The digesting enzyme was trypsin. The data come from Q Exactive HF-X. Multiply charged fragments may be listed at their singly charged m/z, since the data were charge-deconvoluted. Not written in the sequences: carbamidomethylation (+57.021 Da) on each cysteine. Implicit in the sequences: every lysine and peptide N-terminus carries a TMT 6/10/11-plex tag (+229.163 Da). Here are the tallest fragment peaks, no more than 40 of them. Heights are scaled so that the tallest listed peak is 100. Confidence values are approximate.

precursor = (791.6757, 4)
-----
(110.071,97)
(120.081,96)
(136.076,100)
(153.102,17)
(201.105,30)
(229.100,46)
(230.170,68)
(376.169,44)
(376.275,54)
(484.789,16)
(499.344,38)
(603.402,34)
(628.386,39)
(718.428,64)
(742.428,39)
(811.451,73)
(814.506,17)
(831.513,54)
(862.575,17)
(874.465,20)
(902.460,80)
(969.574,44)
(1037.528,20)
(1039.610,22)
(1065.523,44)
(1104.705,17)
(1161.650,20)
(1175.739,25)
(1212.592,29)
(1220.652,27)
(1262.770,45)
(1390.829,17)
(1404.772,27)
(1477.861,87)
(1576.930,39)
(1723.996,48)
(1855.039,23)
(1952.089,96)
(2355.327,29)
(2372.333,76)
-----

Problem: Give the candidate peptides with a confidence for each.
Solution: LGVENCYFPMFVSQSALEKEK
Estimated confidence: 99%
Lower-ranked matches: none found

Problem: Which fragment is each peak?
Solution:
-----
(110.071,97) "?"
(120.081,96) "immonium F"
(136.076,100) "immonium Y"
(153.102,17) "?"
(201.105,30) "int. PM-CO"
(229.100,46) "int. PM"
(230.170,68) "cleaved tag"
(376.169,44) "int. FPM"
(376.275,54) "y1"
(484.789,16) "?"
(499.344,38) "b3"
(603.402,34) "?"
(628.386,39) "b4"
(718.428,64) "?"
(742.428,39) "b5"
(811.451,73) "?"
(814.506,17) "?"
(831.513,54) "?"
(862.575,17) "y3"
(874.465,20) "a6"
(902.460,80) "b6"
(969.574,44) "?"
(1037.528,20) "a7"
(1039.610,22) "?"
(1065.523,44) "b7"
(1104.705,17) "y5"
(1161.650,20) "?"
(1175.739,25) "y6"
(1212.592,29) "b8"
(1220.652,27) "?"
(1262.770,45) "y7"
(1390.829,17) "y8"
(1404.772,27) "?"
(1477.861,87) "y9"
(1576.930,39) "y10"
(1723.996,48) "y11"
(1855.039,23) "y12"
(1952.089,96) "y13"
(2355.327,29) "?"
(2372.333,76) "?"
-----